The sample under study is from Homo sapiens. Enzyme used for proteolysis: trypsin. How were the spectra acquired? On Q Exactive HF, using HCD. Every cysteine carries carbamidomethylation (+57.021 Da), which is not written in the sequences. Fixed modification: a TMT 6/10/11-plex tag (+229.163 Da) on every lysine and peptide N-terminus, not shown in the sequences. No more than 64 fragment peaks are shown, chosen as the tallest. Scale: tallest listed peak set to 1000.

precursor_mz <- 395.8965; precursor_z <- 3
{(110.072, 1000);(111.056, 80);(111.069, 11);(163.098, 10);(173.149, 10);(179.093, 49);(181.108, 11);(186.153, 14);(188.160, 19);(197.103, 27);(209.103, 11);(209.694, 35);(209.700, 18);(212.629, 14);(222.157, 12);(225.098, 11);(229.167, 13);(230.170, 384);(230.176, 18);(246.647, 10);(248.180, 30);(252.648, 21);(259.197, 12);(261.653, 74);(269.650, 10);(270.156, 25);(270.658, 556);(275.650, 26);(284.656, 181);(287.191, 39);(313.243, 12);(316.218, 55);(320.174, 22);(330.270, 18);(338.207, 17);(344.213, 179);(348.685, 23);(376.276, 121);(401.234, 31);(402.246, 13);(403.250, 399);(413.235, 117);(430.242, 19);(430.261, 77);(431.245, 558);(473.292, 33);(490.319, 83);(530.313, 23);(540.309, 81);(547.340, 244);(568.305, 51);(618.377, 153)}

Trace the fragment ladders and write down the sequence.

The uncharged mass of the precursor at m/z 395.8965 (3+) is 1184.668 Da.

The y ladder begins at 19.018 (water plus a proton) and is read from the C-terminus:
y1 376.276: +357.258 = K(+229.16)
y2 490.319: +114.043 = N
y3 547.340: +57.021 = G
y4 618.377: +71.037 = A
Taking the last y ion from MH+ leaves 567.30 = an unresolved gap

Start at 1.007 (a proton) and follow the b series from the N-terminus:
b1 287.191: +286.184 = G with the terminal +229.16
b2 344.213: +57.022 = G
b3 431.245: +87.032 = S
b4 568.305: +137.060 = H

The spectrum matches GGSHAGNK, whose calculated mass is 1184.667 Da.

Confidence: 99%
Annotated peaks: imm(H) at 110.072 | internal HA-CO at 181.108 | internal SH-CO at 197.103 | internal HA at 209.103 | internal SH at 225.098 | intact tag at 230.170 | a1 at 259.197 | b4-H2O^2 at 275.650 | b4^2 at 284.656 | b1 at 287.191 | a2 at 316.218 | b5^2 at 320.174 | b2 at 344.213 | b6^2 at 348.685 | y1 at 376.276 | a3 at 403.250 | b3-H2O at 413.235 | b3 at 431.245 | y2-NH3 at 473.292 | y2 at 490.319 | y3-NH3 at 530.313 | a4 at 540.309 | y3 at 547.340 | b4 at 568.305 | y4 at 618.377